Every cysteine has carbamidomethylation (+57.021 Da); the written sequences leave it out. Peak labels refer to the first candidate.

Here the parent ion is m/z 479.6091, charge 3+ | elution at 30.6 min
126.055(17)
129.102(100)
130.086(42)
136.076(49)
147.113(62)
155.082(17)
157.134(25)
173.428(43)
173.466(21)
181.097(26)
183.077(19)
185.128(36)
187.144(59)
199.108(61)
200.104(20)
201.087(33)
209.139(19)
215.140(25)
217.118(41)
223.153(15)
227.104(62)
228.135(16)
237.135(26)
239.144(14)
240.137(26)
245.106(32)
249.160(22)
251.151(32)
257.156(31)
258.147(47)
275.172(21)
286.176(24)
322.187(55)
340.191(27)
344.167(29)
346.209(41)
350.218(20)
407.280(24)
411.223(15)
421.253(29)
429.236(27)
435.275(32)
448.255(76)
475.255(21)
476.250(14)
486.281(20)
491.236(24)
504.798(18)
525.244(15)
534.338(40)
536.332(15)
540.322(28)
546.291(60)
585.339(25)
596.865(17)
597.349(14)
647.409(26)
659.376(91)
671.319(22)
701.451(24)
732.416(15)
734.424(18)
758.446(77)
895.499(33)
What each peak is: 147.113 (y1 +K), 275.172 (y2 +Q), 346.209 (y3 +A), 475.255 (y4 +E), 546.291 (y5 +A), 659.376 (y6 +I), 758.446 (y7 +V), 895.499 (y8 +H), 448.255 (y8++), 504.798 (y9++ +L), 540.322 (y10++ +A), 596.865 (y11++ +L), 429.236 (b4), 340.191 (b6++ +LH), 129.102 (y1-H2O), 130.086 (y1-NH3), 258.147 (y2-NH3), 227.104 (b2-H2O), 411.223 (b4-H2O), 217.118 (a2), 286.176 (int(TLA)), 322.187 (int(ALH)), 350.218 (int(LHV)), 435.275 (int(LALH))
Proposed peptide: [+42.0106]-TTLALHVIAEAQK
Estimated confidence: 0.90
Modifications: acetylation on the N-terminus
Formula: C64H109N17O20
Calculated mass: 1435.8035 Da
Mass error: +1.4 ppm
Matched intensity: 50%
Backbone bonds with an ion: 11 of 12
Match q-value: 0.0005
Order not fixed by the main ion series: T1-T2

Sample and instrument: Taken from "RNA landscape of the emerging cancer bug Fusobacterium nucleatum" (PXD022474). The sample was obtained from Fusobacterium nucleatum subsp. nucleatum ATCC 23726. Conditions of this sample: strain: ATCC 23726. Proteins were proteolysed with trypsin. The fragmentation method was HCD, and the measurements were made on Orbitrap Fusion.